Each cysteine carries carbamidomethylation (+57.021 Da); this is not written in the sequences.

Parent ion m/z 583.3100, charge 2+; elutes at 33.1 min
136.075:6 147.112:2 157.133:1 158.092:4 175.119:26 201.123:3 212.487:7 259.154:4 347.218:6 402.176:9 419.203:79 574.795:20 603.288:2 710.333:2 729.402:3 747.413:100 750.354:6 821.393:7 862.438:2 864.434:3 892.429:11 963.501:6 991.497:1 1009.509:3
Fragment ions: 747.41 -> y7, 419.20 -> b3, 175.12 -> y1, 574.80 -> prec-NH3++, 892.43 -> b8, 402.18 -> b3-NH3, 821.39 -> b7, 963.50 -> a9, 750.35 -> b6, 158.09 -> y1-NH3, 1009.51 -> y9, 729.40 -> y7-H2O, 864.43 -> a8, 862.44 -> y8, 603.29 -> b5, 991.50 -> b9
Ranking:
- RFDPSFAAVR (99%)
Modifications: none | Calculated monoisotopic mass: 1164.6040 Da | Cleavages seen: 8 of 9 | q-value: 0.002 | Neutral mass: 1164.605 Da | Residues whose order the peaks leave open: P4-S5

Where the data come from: Cleaved with trypsin. The spectra were recorded on Q Exactive HF.